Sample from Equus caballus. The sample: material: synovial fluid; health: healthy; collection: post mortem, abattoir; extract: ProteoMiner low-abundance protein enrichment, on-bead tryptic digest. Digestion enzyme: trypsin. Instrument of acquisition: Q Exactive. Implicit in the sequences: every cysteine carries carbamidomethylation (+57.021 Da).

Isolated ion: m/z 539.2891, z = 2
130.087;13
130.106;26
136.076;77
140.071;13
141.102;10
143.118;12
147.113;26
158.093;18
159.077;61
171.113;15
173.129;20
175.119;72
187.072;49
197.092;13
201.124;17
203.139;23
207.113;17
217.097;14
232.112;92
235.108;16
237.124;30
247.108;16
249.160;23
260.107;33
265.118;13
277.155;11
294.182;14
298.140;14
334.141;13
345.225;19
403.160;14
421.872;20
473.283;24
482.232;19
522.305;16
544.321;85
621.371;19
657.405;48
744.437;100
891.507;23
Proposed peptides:
1) DAFSLAQGLR, very high
Modifications: none
Monoisotopic mass: 1076.5615 Da
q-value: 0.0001
Species: Equus caballus
Precursor neutral mass: 1076.564 Da
Fragment annotation:
* 175.119 = y1
* 345.225 = y3
* 473.283 = y4
* 544.321 = y5
* 657.405 = y6
* 744.437 = y7
* 891.507 = y8
* 187.072 = b2
* 334.141 = b3
* 158.093 = y1-NH3
* 403.160 = b4-H2O
* 159.077 = a2
* 143.118 = GL-CO internal
* 171.113 = GL internal
* 173.129 = SL-CO internal
* 201.124 = SL internal
* 207.113 = FS-CO internal
* 217.097 = FS-H2O internal
* 235.108 = FS internal